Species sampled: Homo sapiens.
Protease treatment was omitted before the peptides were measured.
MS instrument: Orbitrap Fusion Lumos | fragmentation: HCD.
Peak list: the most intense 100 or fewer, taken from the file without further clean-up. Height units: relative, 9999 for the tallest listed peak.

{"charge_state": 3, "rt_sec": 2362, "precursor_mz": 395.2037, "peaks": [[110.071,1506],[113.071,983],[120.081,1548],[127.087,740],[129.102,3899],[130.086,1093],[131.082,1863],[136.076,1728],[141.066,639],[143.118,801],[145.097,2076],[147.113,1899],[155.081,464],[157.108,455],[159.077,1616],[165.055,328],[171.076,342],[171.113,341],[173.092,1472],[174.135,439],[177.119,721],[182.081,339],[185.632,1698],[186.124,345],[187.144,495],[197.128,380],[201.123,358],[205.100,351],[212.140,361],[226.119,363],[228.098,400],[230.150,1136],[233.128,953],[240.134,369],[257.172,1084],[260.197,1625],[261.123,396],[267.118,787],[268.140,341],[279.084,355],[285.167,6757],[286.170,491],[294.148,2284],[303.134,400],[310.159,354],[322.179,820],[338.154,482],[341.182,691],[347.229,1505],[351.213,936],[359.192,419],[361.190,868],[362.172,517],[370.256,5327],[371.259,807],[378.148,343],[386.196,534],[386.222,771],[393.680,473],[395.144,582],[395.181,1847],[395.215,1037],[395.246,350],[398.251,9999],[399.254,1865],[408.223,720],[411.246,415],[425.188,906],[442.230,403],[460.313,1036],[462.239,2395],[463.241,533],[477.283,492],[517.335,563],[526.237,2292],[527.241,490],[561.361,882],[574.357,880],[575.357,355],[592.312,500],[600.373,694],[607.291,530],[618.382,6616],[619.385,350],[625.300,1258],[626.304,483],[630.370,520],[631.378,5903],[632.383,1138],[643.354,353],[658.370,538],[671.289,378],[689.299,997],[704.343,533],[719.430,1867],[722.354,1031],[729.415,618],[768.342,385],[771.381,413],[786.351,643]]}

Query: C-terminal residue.
K (lysine).

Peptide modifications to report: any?
Yes, this peptide has oxidation on M8.

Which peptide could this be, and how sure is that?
{"RQIPYTMM[+15.9949]K": "95%", "RQIPYTM[+15.9949]MK": "5%"}
Positional isomers that this scan does not fully resolve.

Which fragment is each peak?
147.113 is y1, 294.148 is y2, 425.188 is y3, 526.237 is y4, 689.299 is y5, 786.351 is y6, 285.167 is b2, 398.251 is b3, 658.370 is b5, 129.102 is y1-H2O, 130.086 is y1-NH3, 230.150 is y2-CH4SO, 361.190 is y3-CH4SO, 462.239 is y4-CH4SO, 625.300 is y5-CH4SO, 671.289 is y5-H2O, 722.354 is y6-CH4SO, 768.342 is y6-H2O, 268.140 is b2-NH3, 257.172 is a2, 370.256 is a3, 630.370 is a5, 362.172 is PYT internal, 136.076 is Imm-Y, 286.170 is b2 isotope, 371.259 is a3 isotope, 399.254 is b3 isotope, 463.241 is y4-CH4SO isotope, 527.241 is y4 isotope, 626.304 is y5-CH4SO isotope

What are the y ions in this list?
y1, y2, y3, y4, y5 and y6.

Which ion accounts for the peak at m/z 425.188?
The ion y3 accounts for m/z 425.188: the last 3 residues (MMK), charge 1+.

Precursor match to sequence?
The m/z should be 395.2036 in theory, so the error is +0.3 ppm.

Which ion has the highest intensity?
m/z 398.251, ion b3, the first 3 residues (RQI), charge 1+.